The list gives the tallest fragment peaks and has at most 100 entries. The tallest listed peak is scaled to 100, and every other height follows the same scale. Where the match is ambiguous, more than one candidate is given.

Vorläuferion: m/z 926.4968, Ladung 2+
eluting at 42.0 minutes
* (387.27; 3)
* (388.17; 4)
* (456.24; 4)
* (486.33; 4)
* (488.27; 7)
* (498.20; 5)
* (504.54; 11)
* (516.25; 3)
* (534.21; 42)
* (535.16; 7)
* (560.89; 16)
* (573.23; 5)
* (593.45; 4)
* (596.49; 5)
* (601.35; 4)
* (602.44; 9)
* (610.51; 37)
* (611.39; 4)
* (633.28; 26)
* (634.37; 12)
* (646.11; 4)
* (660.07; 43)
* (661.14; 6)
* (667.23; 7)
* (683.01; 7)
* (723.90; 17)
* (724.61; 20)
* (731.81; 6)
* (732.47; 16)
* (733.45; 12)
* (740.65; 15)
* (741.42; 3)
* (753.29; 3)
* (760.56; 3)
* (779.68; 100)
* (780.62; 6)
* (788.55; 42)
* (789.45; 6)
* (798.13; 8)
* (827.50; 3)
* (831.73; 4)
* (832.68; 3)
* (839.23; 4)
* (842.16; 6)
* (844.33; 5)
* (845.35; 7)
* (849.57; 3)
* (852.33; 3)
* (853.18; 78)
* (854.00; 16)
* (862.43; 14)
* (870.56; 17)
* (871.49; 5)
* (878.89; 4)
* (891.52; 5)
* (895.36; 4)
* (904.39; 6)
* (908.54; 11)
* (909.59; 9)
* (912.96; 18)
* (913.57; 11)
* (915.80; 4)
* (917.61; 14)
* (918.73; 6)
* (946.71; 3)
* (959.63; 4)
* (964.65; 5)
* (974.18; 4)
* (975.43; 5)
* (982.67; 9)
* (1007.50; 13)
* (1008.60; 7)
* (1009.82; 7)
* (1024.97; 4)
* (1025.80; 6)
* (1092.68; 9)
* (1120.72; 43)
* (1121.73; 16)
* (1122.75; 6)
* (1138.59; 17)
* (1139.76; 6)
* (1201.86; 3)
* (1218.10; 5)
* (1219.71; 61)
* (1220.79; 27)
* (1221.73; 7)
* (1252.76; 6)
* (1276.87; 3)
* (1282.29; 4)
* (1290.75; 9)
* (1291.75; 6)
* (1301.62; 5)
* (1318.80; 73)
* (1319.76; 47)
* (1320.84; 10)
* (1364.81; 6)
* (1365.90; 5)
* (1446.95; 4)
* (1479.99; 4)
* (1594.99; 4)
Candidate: [Carbamidomethyl]-ISDDIIRHIVVKEEE - 70%; else other - 30%
Measured neutral mass: 1850.979 Da
Interpreted peaks: {"y4": 534.21, "y5": 633.28, "y6": 732.47, "y7": 845.35, "y8": 982.67, "y9": 1138.59, "y11": 1364.81, "y12": 1479.99, "y12²⁺": 740.65, "y13": 1594.99, "b4": 488.27, "b5": 601.35, "b7": 870.56, "b8": 1007.50, "b8²⁺": 504.54, "b9": 1120.72, "b10": 1219.71, "b10²⁺": 610.51, "b11": 1318.80, "b11²⁺": 660.07, "b12": 1446.95, "b12²⁺": 723.90, "b13²⁺": 788.55, "b14²⁺": 853.18, "y3-H2O": 388.17, "y4-H2O": 516.25, "y7-H2O": 827.50, "y8-H2O": 964.65, "a5": 573.23, "a9": 1092.68, "a11": 1290.75, "b9²⁺ or y9-H2O²⁺": 560.89, "precursor-H2O²⁺": 917.61, "y4+i": 535.16, "y5+i": 634.37, "b7+i": 871.49, "b8+i": 1008.60, "b9+i": 1121.73, "y9+i": 1139.76, "b10+i": 1220.79, "b11+i": 1319.76, "y11+i": 1365.90}

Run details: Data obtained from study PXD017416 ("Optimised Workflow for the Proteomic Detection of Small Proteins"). Derived from Bacillus subtilis subsp. subtilis str. 168. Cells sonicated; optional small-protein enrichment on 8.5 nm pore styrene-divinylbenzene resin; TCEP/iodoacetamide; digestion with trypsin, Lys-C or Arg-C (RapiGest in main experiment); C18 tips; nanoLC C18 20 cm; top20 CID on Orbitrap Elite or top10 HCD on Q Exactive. Experimental condition: strain: 168 trp+; material: cells (intracellular proteins); extract: Lys-C digest; method: LTQ Orbitrap Elite, CID. The proteins had been digested by trypsin. Fragmentation method: CID. Low-resolution MS/MS; allow 0.5 m/z on fragment masses.